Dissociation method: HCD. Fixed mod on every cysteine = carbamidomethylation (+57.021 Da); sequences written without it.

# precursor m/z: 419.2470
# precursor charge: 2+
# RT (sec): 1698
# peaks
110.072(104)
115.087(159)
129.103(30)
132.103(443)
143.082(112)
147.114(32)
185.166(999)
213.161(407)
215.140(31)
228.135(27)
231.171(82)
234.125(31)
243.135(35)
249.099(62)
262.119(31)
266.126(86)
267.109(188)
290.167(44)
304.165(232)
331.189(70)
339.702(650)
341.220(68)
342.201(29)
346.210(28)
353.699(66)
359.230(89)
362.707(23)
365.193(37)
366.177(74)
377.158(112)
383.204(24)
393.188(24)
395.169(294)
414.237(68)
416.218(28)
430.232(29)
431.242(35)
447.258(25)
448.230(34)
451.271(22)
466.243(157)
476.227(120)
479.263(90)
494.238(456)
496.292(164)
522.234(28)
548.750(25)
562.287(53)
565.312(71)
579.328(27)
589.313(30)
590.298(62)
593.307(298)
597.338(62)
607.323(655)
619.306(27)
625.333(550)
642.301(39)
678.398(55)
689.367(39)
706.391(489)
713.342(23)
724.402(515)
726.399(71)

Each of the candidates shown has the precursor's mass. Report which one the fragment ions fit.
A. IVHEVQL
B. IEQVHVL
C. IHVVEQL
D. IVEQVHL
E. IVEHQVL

Final answer: E, IVEHQVL. Matches (b and y ions) = 9 for A, 9 for B, 5 for C, 9 for D and 14 for E.

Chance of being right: 0.99
Fragment matches: a2 at 185.166, b5 at 607.323, y5 at 625.333, y6 at 724.402, b6 at 706.391, VEHQ internal at 494.238, y1 at 132.103, b2 at 213.161, EHQ internal at 395.169, b5++ at 304.165, EH internal at 267.109, y4 at 496.292, EHQ-H2O internal at 377.158, immonium H at 110.072, b4 at 479.263, y3 at 359.230, HQ internal at 266.126, y2 at 231.171, VEH internal at 366.177, y3-H2O at 341.220, b6++ at 353.699, b5-NH3 at 590.298, EH-H2O internal at 249.099, a6 at 678.398, b6-NH3 at 689.367, HQV internal at 365.193, b5-H2O at 589.313, b3 at 342.201, QV internal at 228.135, a5 at 579.328, y6++ at 362.707, a4 at 451.271